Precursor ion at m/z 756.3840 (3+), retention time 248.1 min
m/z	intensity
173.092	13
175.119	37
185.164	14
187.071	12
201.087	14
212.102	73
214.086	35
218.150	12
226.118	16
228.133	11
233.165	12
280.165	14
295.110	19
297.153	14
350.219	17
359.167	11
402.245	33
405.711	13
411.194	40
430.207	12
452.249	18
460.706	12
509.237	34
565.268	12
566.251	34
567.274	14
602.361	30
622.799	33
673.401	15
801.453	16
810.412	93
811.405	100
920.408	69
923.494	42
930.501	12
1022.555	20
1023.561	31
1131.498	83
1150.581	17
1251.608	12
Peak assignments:
810.412 → y7
1131.498 → b10
212.102 → int. PN
920.408 → b8
923.494 → y8
566.251 → b10^2
509.237 → b9^2
622.799 → b11^2
1023.561 → y9 iso1
1022.555 → y9
452.249 → y4
350.219 → b3
185.164 → a2
405.711 → y7^2
430.207 → int. PFNA
218.150 → y2
460.706 → b8^2
228.133 → int. NI
359.167 → int. PFN
Putative peptide: VLHPDENDPNIVLPFNAYAK with an M+1 precursor
Assignment confidence: 75%
Neutral mass: 2266.130 Da (M+1 peak)

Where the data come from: This one is from Trichoplax sp. H2. Sample details: material: whole animals. Enzymatic digestion was performed using trypsin. Spectra were recorded on Q Exactive using HCD fragmentation.